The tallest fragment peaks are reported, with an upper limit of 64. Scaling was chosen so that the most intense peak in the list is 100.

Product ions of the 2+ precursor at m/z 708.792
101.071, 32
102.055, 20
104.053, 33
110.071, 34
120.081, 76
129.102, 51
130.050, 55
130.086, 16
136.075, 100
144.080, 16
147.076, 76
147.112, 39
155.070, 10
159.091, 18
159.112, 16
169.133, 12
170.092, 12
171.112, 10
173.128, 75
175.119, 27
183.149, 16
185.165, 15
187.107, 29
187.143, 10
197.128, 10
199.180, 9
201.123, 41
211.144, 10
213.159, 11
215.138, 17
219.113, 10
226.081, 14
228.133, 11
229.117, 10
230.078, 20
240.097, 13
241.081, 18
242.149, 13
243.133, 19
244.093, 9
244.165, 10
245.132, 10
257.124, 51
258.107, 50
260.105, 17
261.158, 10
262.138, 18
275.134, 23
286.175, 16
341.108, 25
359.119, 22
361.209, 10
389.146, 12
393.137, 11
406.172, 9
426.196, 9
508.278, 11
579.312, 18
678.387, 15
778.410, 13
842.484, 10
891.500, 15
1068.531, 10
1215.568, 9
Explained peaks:
* 147.076 = y1 +Q
* 275.134 = y2 +Q
* 406.172 = y3 +M
* 244.093 = b2 +EN
* 359.119 = b3 +D
* 130.050 = y1-NH3
* 257.124 = y2-H2O
* 258.107 = y2-NH3
* 389.146 = y3-NH3
* 226.081 = b2-H2O
* 341.108 = b3-H2O
* 102.055 = a1
* 393.137 = int. DNY
* 101.071 = imm(Q)
* 104.053 = imm(M)
* 120.081 = imm(F)
* 136.075 = imm(Y)
Match: ENDLFDNYMQQ
Probability: 99%
Alternative assignments: none close
Modified residues: none | Calculated mass: 1415.5663 Da | Share of listed intensity explained: 43% | Bond coverage: 5 of 10 | Precursor neutral mass: 1415.569 Da | Peptide ends: one end was not made by the enzyme | Residues whose order the peaks leave open: E1-N2, L4-Y8

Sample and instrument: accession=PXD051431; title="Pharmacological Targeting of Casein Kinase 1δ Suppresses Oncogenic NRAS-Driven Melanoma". The sample under study is from Homo sapiens. The study asks how oncogenic NRAS Q61 mutants are stabilised in melanoma and identifies CK1δ and the deubiquitinase USP46 as regulators. Tandem affinity purification coupled to mass spectrometry was used to find interactors of FLAG-S-tagged NRAS Q61R and USP46, compared with an empty vector control, in melanoma cells. Sample conditions: material: cells; treatment: bait: FLAG-S-USP46; extract: tandem affinity purification (anti-FLAG then S-protein). Digestion enzyme: trypsin. Peptides were fragmented with HCD and the spectra were recorded on Q Exactive.